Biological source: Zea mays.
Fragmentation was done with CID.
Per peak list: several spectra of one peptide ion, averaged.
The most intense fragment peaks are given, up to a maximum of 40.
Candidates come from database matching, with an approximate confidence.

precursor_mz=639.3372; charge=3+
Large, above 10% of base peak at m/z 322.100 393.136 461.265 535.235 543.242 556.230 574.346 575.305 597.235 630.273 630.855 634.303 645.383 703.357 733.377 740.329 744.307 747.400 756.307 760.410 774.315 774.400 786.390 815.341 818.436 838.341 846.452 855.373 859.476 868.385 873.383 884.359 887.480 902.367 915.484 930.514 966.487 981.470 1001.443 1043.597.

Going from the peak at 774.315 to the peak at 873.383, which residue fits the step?
The two peaks differ by 99.068; this matches valine (V), residue mass 99.068.

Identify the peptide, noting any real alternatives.
AEVNESGSVLAVDALSQVK
Certainty: 99%

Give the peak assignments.
461.27 y4+ | 574.35 y5+ | 645.38 y6+ | 756.31 b8-H2O+ | 760.41 y7+ | 774.32 b8+ | 855.37 b9-H2O+ | 859.48 y8+ | 873.38 b9+ | 930.51 y9+ | 1043.60 y10+

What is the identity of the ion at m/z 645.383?
The m/z 645.383 peak is y6+, meaning the last 6 residues (ALSQVK), charge 1+.

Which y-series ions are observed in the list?
y4, y5, y6, y7, y8, y9 and y10.

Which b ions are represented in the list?
b8 and b9.